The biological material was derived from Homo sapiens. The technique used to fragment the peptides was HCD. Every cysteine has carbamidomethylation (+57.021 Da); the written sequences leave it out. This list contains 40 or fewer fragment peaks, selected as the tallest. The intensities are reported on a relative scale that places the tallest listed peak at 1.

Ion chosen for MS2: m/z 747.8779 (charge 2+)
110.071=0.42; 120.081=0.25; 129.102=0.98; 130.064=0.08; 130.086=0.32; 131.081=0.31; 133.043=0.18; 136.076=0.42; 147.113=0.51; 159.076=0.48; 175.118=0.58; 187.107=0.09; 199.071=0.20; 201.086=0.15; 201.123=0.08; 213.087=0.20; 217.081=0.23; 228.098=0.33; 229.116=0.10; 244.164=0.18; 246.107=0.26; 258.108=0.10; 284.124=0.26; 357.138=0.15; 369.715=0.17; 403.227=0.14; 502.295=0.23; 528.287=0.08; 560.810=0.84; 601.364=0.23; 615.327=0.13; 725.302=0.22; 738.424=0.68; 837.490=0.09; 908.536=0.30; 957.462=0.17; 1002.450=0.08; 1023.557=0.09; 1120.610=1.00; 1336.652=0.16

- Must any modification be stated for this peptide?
  No.

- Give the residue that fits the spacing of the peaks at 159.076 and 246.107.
  The residue mass of serine (S) is 87.032, which matches the gap of 87.031.

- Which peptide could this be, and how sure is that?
  SASEPDAVHVVLDR (99%)

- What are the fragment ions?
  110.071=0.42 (imm(H)); 120.081=0.25 (?); 129.102=0.98 (?); 130.064=0.08 (?); 130.086=0.32 (?); 131.081=0.31 (a(2)); 133.043=0.18 (?); 136.076=0.42 (?); 147.113=0.51 (?); 159.076=0.48 (b(2)); 175.118=0.58 (y(1)); 187.107=0.09 (?); 199.071=0.20 (internal SE-H2O); 201.086=0.15 (?); 201.123=0.08 (internal LD-CO); 213.087=0.20 (internal PD); 217.081=0.23 (internal SE); 228.098=0.33 (b(3)-H2O); 229.116=0.10 (internal LD); 244.164=0.18 (?); 246.107=0.26 (b(3)); 258.108=0.10 (?); 284.124=0.26 (internal PDA); 357.138=0.15 (b(4)-H2O); 369.715=0.17 (?); 403.227=0.14 (y(3)); 502.295=0.23 (y(4)); 528.287=0.08 (?); 560.810=0.84 (y(10)++); 601.364=0.23 (y(5)); 615.327=0.13 (?); 725.302=0.22 (?); 738.424=0.68 (y(6)); 837.490=0.09 (y(7)); 908.536=0.30 (y(8)); 957.462=0.17 (?); 1002.450=0.08 (?); 1023.557=0.09 (y(9)); 1120.610=1.00 (y(10)); 1336.652=0.16 (?)

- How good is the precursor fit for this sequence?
  Error -4.1 ppm vs. calculated m/z 747.8810.

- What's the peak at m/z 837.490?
  That's y(7) at m/z 837.490, in other words the last 7 residues (VHVVLDR), charge 1+.

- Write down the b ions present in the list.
  b2 and b3.